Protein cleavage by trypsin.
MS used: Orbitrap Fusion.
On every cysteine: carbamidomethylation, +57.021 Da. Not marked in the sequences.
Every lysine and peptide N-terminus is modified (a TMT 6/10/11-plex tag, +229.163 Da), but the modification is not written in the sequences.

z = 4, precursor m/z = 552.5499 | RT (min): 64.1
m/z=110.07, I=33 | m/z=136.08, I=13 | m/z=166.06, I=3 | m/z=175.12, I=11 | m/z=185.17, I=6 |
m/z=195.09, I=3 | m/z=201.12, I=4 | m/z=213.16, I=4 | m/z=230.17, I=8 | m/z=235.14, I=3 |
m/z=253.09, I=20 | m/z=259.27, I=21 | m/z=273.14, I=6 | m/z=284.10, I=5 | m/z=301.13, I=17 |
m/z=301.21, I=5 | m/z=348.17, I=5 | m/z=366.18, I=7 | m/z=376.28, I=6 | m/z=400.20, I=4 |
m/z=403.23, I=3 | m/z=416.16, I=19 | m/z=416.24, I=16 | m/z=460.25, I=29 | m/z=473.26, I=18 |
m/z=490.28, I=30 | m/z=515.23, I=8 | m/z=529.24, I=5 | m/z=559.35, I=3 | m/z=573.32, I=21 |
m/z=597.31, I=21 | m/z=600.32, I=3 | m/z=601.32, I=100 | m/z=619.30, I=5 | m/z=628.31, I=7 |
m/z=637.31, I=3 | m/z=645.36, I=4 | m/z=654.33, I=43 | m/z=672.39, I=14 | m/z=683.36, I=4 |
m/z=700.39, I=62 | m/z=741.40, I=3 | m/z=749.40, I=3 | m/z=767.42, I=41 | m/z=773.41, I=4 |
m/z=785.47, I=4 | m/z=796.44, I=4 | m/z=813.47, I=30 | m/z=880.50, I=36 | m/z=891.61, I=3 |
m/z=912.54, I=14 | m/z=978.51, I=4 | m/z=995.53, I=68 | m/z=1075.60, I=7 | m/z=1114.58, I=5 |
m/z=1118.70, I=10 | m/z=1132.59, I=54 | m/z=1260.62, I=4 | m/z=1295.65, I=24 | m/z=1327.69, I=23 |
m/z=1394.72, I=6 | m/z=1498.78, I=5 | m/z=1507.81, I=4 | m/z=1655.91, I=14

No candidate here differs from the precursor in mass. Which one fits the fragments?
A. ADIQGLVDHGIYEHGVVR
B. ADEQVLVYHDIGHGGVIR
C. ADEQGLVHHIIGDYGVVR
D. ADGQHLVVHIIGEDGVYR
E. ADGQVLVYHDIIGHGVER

Chosen: E (ADGQVLVYHDIIGHGVER).

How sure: firm
Annotation: imm. H = 110.07, imm. Y = 136.08, y1+ = 175.12, internal VL-CO = 185.17, internal GH = 195.09, internal VL = 213.16, intact tag = 230.17, internal HD = 253.09, internal YH-CO = 273.14, internal YH = 301.13, b1+ = 301.21, internal HDI = 366.18, internal VYH = 400.20, y3+ = 403.23, internal YHD = 416.16, b2+ = 416.24, y4+ = 460.25, b3+ = 473.26, internal VYHD = 515.23, internal YHDI = 529.24, a4+ = 573.32, y5+ = 597.31, b4+ = 601.32, y6-NH3+ = 637.31, y6+ = 654.33, a5+ = 672.39, b5-NH3+ = 683.36, b5+ = 700.39, y7+ = 767.42, a6+ = 785.47, b6-NH3+ = 796.44, b6+ = 813.47, y8+ = 880.50, b7+ = 912.54, y9-NH3+ = 978.51, y9+ = 995.53, b8+ = 1075.60, y10-H2O+ = 1114.58, y10+ = 1132.59, y11+ = 1295.65, b10+ = 1327.69, y12+ = 1394.72, y13+ = 1507.81